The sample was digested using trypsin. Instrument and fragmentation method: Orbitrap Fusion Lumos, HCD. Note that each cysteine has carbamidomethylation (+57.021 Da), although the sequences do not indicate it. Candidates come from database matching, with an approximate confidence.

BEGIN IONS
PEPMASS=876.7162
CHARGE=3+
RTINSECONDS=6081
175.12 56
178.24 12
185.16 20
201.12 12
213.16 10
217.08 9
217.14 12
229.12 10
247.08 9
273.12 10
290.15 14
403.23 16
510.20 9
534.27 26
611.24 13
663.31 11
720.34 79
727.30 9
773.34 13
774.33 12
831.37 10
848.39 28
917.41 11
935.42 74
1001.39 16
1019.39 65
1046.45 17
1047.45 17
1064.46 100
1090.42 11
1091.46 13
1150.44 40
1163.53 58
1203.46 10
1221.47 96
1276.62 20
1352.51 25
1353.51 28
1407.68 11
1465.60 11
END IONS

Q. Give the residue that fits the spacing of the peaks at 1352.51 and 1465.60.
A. Here the gap is 113.09, a match for leucine or isoleucine (L/I) with its residue mass of 113.08.

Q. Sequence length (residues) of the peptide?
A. It has 22 residues.

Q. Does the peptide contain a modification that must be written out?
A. No, none to report.

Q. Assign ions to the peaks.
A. y1 +R 175.12, y2 +D 290.15, y3 +I 403.23, y4 +M 534.27, y5 +E 663.31, y6 +G 720.34, y7 +Q 848.39, y8 +S 935.42, y9 +E 1064.46, y10 +V 1163.53, y11 +L 1276.62, b6 773.34, b8 +MD 1019.39, b8 2+ 510.20, b9 +M 1150.44, b10 +A 1221.47, b10 2+ 611.24, b11 +M 1352.51, b12 +L 1465.60, y2-NH3 273.12, y7-NH3 831.37, y8-H2O 917.41, y9-H2O 1046.45, y9-NH3 1047.45, b8-H2O 1001.39, b10-H2O 1203.46, internal LV-CO 185.16, internal VE-CO 201.12, internal LV 213.16, internal ES 217.08, internal VE 229.12, internal DM 247.08, b11 M+1 1353.51

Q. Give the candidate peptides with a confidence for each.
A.
  ELHDMFMDMAMLVESQGEMIDR (0.99)

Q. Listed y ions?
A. y1, y2, y3, y4, y5, y6, y7, y8, y9, y10 and y11.

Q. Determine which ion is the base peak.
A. The peak at m/z 1064.46 is assigned to y9, which represents the last 9 residues (ESQGEMIDR), charge 1+.

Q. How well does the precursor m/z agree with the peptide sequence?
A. The calculated m/z comes out at 876.7139, for an error of +2.6 ppm.

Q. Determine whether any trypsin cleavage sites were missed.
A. Zero.